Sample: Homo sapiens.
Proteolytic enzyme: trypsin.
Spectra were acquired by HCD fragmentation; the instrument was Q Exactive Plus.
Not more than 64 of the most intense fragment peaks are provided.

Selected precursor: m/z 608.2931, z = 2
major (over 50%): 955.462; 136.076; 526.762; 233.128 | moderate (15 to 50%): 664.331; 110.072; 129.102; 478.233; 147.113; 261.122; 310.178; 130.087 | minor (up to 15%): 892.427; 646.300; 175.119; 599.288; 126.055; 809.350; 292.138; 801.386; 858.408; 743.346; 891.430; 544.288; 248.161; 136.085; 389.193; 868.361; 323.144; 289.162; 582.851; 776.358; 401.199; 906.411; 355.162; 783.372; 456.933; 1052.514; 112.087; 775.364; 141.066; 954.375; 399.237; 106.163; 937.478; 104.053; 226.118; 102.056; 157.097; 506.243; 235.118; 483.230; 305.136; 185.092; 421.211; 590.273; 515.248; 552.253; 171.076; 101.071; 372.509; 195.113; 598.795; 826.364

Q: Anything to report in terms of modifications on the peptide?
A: Nope.

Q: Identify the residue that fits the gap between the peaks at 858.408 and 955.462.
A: A residue mass of 97.053, that of proline (P), matches the observed gap of 97.054.

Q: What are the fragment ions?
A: {"101.07": "imm(Q)", "102.06": "imm(E)", "110.07": "imm(H)", "129.10": "y1-H2O+", "130.09": "y1-NH3+", "136.08": "imm(Y)", "147.11": "y1+", "195.11": "int PP", "226.12": "int PQ", "233.13": "a2+", "235.12": "int HP", "261.12": "b2+", "292.14": "int PGH", "310.18": "y2+", "355.16": "int PQE", "389.19": "b7++", "401.20": "y6++", "421.21": "y3-H2O+", "478.23": "y8++", "526.76": "y9++", "552.25": "b5+", "599.29": "precursor-H2O++", "664.33": "y5+", "783.37": "y6-H2O+", "801.39": "y6+", "858.41": "y7+", "906.41": "b8+", "955.46": "y8+", "1052.51": "y9+"}

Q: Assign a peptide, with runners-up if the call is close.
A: YPPGHPQEYK (confident, 99%)

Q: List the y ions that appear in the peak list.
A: y1, y2, y5, y6, y7, y8 and y9.

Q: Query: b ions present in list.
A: b2, b5, b7 and b8.

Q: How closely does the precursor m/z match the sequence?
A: Calculated m/z 608.2933 implies an error of -0.3 ppm.

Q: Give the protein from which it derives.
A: Anoctamin-6 (ANO6, Q4KMQ2), residues 813 to 822.